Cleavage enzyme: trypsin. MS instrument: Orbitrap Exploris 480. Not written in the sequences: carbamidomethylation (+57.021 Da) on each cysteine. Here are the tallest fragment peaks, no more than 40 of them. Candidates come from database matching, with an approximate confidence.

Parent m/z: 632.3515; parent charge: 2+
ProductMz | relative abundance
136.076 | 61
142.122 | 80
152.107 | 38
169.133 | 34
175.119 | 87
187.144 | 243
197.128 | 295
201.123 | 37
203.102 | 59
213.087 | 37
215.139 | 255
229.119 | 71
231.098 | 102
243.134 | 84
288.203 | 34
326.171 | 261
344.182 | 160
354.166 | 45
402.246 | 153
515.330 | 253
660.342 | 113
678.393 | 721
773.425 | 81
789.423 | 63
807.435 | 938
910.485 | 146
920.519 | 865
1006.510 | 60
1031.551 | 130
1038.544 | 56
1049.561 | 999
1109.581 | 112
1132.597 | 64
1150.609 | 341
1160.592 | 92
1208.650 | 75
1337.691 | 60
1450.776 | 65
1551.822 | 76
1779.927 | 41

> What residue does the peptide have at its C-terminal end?
Arginine (R).

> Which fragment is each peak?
{"175.119": "y1", "288.203": "y2", "402.246": "y3", "515.330": "y4", "678.393": "y5", "807.435": "y6", "920.519": "y7", "1049.561": "y8", "1150.609": "y9", "215.139": "b2", "344.182": "b3", "789.423": "y6-H2O", "1031.551": "y8-H2O", "1132.597": "y9-H2O", "197.128": "b2-H2O", "326.171": "b3-H2O", "187.144": "a2", "203.102": "internal TE-CO", "213.087": "internal TE-H2O", "231.098": "internal TE", "243.134": "internal EL", "136.076": "imm Y"}

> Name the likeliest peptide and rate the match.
{"LTELEYLNLR": "99%"}
Apparently also in the isolation window: IDLTLEVAQHLGNNTVR [z=3] - b2 229.119, y6 660.342, y7 773.425, y8 910.485, y9 1038.544, y10 1109.581, y11 1208.650, y12 1337.691, y13 1450.776, y14 1551.822, y16 1779.927